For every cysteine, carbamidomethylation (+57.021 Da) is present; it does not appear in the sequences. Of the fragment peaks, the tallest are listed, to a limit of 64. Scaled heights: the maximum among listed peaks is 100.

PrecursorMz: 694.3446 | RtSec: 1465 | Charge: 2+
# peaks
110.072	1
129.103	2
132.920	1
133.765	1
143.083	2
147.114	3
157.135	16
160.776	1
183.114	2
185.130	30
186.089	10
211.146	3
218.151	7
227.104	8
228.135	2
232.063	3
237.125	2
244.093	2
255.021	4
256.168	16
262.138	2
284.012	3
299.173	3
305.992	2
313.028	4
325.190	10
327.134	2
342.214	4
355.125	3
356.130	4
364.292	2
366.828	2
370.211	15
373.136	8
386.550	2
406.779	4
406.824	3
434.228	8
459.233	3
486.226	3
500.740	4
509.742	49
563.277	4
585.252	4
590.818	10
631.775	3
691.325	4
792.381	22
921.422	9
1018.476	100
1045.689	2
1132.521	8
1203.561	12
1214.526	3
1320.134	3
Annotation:
1018.48,y9
509.74,y9^2
185.13,b2
792.38,y7
256.17,b3
157.14,a2
370.21,b4
1203.56,y11
186.09,AN internal
921.42,y8
434.23,y4
227.10,PE internal
1132.52,y10
218.15,y2
500.74,y9-H2O^2
563.28,y5
691.33,y6
342.21,a4
585.25,PETQE internal
147.11,y1
129.10,y1-H2O
143.08,AA internal
Peptide: LAANPETQESEAK - 99%
Mods: none
Elemental formula: C57H94N16O24
Intensity explained: 77%
Source protein: Kelch-like protein 33 (KLHL33, A6NCF5)
Location: 144-156
Species: Homo sapiens
Observed mass: 1386.675 Da
Order not shown by the fragments: L1-A2, S10-E11

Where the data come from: The sample material stems from Homo sapiens. Fragmentation method: HCD.